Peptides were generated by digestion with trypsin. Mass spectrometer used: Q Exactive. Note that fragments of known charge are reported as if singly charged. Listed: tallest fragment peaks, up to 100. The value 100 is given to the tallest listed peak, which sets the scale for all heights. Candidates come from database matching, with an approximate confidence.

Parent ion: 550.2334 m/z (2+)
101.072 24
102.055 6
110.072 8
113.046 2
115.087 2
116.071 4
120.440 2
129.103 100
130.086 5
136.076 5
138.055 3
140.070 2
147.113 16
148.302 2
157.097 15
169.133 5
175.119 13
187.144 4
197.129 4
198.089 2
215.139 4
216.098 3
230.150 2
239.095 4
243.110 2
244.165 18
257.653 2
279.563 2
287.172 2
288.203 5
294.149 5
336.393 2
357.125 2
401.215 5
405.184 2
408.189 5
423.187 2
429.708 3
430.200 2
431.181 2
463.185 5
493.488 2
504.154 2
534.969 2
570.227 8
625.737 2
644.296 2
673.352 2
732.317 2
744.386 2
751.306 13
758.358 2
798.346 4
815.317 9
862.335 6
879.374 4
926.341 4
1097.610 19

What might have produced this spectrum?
{"GVQNMM(ox)EM(ox)K": "95%"}

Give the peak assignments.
{"immonium Q": 101.072, "immonium E": 102.055, "a2": 129.103, "y1-NH3": 130.086, "y1": 147.113, "b2": 157.097, "y2-CH4SO": 230.150, "internal-QN": 243.110, "y2": 294.149, "y3-H2O": 405.184, "y3": 423.187, "y7-H2O^2": 463.185, "y4": 570.227, "y6": 815.317, "y7-CH4SO": 879.374, "y7-NH3": 926.341}

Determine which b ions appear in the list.
b2.

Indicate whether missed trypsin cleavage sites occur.
Count: 0.